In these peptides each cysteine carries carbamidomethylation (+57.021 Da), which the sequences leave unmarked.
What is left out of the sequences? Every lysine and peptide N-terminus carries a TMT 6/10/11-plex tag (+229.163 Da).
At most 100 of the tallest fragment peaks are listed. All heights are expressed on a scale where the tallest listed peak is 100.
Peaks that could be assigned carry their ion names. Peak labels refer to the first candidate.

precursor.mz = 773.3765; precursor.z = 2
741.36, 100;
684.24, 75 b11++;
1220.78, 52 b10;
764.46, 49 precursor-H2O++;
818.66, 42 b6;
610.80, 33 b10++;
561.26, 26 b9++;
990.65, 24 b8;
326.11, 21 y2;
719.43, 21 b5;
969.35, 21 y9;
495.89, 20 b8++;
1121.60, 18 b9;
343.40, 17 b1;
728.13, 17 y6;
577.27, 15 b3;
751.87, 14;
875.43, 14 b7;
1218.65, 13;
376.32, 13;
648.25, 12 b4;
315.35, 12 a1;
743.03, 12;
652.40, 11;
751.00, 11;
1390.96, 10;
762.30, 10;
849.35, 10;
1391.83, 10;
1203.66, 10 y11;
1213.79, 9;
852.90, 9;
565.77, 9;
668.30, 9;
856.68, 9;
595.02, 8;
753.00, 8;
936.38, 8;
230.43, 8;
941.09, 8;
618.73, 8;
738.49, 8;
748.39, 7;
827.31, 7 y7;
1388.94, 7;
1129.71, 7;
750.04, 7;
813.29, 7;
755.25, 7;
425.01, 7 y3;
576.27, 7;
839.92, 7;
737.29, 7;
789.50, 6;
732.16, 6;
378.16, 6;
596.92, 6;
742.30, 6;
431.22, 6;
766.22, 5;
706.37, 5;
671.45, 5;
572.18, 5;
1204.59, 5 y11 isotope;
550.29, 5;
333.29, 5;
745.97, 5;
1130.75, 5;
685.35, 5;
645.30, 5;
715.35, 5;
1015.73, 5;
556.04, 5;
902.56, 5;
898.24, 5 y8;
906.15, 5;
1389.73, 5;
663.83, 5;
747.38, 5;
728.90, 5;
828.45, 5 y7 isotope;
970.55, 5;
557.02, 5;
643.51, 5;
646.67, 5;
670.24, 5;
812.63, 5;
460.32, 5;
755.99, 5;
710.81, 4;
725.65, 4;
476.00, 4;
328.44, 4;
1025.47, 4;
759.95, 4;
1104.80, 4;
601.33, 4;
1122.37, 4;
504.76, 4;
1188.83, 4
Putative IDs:
  LPHAAVGDMVM[Oxidation]C (0.99)
PTMs: oxidation on M11
Elemental formula: C62[13C]4H109N16[15N]O19S3
Matched intensity: 47%
Cleavages seen: 10 of 11
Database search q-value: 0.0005
Protein: 60S ribosomal protein L23 (PAPYR_3987, A0ABQ8UN69)
Residues: 434-445
Measured neutral mass: 1544.738 Da
Cleavage: one end was not made by the enzyme
Order taken from the database: P2-H3

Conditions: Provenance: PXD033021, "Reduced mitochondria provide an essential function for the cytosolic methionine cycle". Sample species: Paratrimastix pyriformis. Conditions of this sample: material: cells; tmt channels: differential centrifugation subcellular fractions (LOPIT). The proteins underwent trypsin digestion. Instrument = Orbitrap Fusion; fragmentation = CID. Fragment masses are of low resolution, good to about 0.5 m/z.